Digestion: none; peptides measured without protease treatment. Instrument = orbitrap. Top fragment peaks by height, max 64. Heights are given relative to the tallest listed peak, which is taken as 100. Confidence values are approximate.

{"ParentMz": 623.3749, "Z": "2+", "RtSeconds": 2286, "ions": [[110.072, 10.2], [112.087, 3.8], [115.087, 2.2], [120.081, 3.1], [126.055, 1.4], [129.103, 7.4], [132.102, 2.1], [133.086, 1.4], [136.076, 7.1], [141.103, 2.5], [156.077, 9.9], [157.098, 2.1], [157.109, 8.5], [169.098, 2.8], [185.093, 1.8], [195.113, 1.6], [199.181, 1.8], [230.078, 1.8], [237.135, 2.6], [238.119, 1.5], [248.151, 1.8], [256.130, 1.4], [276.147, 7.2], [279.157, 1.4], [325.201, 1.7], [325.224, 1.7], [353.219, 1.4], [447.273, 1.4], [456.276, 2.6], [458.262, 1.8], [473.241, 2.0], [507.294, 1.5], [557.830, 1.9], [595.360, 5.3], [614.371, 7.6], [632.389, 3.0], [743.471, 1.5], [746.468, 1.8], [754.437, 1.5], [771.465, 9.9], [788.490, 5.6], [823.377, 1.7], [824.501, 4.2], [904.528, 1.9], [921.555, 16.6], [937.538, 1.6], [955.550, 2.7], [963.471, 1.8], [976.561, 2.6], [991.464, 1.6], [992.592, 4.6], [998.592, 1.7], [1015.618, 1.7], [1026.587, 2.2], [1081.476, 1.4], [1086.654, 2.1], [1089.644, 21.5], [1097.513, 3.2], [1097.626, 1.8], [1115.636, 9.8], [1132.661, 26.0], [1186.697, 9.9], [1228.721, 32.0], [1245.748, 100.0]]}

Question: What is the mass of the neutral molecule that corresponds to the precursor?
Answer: Neutral mass = 2 × (m/z − 1.00728) = 1244.735 Da.

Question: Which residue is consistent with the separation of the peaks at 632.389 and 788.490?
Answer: The gap is 156.101, which matches arginine (R), residue mass 156.101.

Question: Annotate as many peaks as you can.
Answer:
y1 +L	132.102
y5	458.262
y8 +PLR	824.501
y9 +P	921.555
y10 +A	992.592
y11 +P	1089.644
b3 +RPA	325.201
b6 +PPL	632.389
b7 +R	788.490
b11^2+	557.830
y9-NH3	904.528
b2-NH3	237.135
b7-NH3	771.465
b9-NH3	955.550
b10-NH3	1026.587
b11-NH3	1097.626
precursor	1245.748
int. PSA-H2O	238.119
int. PSA	256.130
imm(R-NH3)	112.087

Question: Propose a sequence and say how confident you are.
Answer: RPAPPLRPSAAL
Est. probability: 99%

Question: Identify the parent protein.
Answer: Rho guanine nucleotide exchange factor 7 (ARHGEF7, Q14155), residues 656 to 667 (not unique: other genes encoding it, 1).

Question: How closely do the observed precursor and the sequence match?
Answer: Calculated m/z 623.3749 implies an error of -0.1 ppm.

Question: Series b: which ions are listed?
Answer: b3, b6, b7 and b11.

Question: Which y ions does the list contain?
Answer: y1, y5, y8, y9, y10 and y11.